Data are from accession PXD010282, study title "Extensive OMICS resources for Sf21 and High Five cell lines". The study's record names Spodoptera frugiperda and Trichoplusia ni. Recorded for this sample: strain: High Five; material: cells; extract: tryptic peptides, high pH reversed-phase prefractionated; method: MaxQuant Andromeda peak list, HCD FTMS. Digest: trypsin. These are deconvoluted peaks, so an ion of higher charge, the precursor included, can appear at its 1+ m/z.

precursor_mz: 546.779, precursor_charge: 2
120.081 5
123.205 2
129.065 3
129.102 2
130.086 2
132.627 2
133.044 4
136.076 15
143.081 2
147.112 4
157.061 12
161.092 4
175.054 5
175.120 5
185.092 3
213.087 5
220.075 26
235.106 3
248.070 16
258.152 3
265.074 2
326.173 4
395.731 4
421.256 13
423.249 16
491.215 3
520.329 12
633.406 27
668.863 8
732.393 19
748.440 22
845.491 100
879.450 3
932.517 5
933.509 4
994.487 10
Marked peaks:
- y1 +R, 175.120
- y3 +FV, 421.256
- y4 +V, 520.329
- y5 +L, 633.406
- y6 +D, 748.440
- y7 +P, 845.491
- y7^2+, 423.249
- y8 +S, 932.517
- b2 +C[+57.0215]S, 248.070
- a1, 133.044
- a2, 220.075
- int(SP), 185.092
- int(PD), 213.087
- int(PDL), 326.173
- imm. F, 120.081
Leading candidate: C[+57.0215]SPDLVFVR
Reliability: 99%
Modifications: carbamidomethylation on C1
Calculated monoisotopic mass: 1091.5434 Da
Intensity explained: 70%
Cleavages seen: 7 of 8
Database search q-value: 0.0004
Measured neutral mass: 1091.543 Da